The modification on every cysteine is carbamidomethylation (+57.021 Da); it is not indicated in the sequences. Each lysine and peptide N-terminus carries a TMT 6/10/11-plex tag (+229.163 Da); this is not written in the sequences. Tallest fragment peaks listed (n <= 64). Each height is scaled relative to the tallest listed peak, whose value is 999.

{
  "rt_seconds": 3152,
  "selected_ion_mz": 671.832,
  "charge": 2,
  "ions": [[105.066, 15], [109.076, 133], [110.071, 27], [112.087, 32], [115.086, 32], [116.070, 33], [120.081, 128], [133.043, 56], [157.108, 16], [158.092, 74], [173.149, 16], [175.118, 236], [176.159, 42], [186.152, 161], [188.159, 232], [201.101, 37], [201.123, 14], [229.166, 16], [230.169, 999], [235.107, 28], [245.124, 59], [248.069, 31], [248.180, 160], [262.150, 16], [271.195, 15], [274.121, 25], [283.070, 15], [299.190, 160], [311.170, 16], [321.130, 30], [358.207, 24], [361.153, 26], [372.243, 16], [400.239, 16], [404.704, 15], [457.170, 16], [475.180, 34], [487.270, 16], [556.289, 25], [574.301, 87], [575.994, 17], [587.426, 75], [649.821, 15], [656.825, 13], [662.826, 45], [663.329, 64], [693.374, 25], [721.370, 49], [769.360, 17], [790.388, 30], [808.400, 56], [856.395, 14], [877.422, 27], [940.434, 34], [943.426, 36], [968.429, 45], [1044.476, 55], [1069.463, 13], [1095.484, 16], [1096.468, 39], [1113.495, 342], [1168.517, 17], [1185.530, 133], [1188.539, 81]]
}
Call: S[Dehydrated]TSSFSCLSR
Confidence: 0.90
Other contenders: n/a
Elemental formula: C53[13C]4H92N15[15N]O19S
Theoretical neutral mass: 1341.6550 Da
Taxon: Homo sapiens
Measured neutral mass: 1341.649 Da
Order taken from the database: none
Ion assignments:
m/z 112.087: imm(R-NH3)
m/z 120.081: imm(F)
m/z 133.043: imm(C(cam))
m/z 157.108: y1-H2O
m/z 158.092: y1-NH3
m/z 175.118: y1
m/z 230.169: intact tag
m/z 245.124: y2-NH3
m/z 262.150: y2
m/z 271.195: a1
m/z 299.190: b1
m/z 358.207: y3-NH3
m/z 361.153: internal SCL
m/z 372.243: a2
m/z 400.239: b2
m/z 487.270: b3
m/z 556.289: b4-H2O
m/z 574.301: b4
m/z 662.826: precursor-H2O(2+)
m/z 663.329: precursor-H2O(2+) isotope
m/z 693.374: a5
m/z 721.370: b5
m/z 769.360: y6
m/z 790.388: b6-H2O
m/z 808.400: b6
m/z 856.395: y7
m/z 940.434: a7
m/z 943.426: y8
m/z 968.429: b7
m/z 1044.476: y9

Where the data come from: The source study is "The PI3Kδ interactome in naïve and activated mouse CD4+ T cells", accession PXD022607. Material from Mus musculus was analysed. The digestion used trypsin. Tandem mass spectra were obtained on Q Exactive Plus by means of HCD fragmentation.